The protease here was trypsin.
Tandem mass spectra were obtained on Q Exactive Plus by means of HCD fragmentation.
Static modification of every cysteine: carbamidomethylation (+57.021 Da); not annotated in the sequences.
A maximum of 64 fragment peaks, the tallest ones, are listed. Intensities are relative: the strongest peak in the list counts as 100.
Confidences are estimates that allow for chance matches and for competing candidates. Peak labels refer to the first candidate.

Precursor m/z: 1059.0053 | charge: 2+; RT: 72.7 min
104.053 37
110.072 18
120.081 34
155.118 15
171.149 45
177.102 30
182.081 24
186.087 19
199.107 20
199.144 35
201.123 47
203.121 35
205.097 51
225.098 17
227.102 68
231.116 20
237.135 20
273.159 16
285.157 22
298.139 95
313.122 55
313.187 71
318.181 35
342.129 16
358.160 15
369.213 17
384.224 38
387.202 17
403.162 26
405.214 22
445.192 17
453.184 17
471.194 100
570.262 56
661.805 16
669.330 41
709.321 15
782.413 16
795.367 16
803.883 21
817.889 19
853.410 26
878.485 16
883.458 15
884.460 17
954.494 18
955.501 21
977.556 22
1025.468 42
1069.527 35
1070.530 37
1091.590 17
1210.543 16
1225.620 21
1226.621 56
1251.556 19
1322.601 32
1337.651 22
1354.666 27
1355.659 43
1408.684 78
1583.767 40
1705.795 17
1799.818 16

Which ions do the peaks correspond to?
internal-PEA = 298.14, b13 = 1408.68, b3 = 313.19, y2 = 313.12, a2 = 171.15, b4 = 384.22, imm M = 104.05, b2 = 199.14, imm F = 120.08, b16 2+ = 853.41, y1 = 182.08, b9 = 977.56, internal-VNA = 285.16, b15 2+ = 817.89, imm H = 110.07, b10 = 1091.59, internal-DPE = 342.13, b8 = 878.49, y6 = 709.32

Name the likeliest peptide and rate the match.
VVNAPIFHVNSDDPEAVMY - 99%

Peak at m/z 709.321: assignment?
The annotation at m/z 709.321 is y6, which stands for the last 6 residues (PEAVMY), charge 1+.

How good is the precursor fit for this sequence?
That is an error of +1.2 ppm, since the calculated m/z is 1059.0040.

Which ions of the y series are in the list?
y1, y2 and y6.

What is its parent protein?
2-oxoglutarate dehydrogenase complex component E1 (A0A480IZC4), residues 482 to 500 (not unique: other genes encoding it, 3).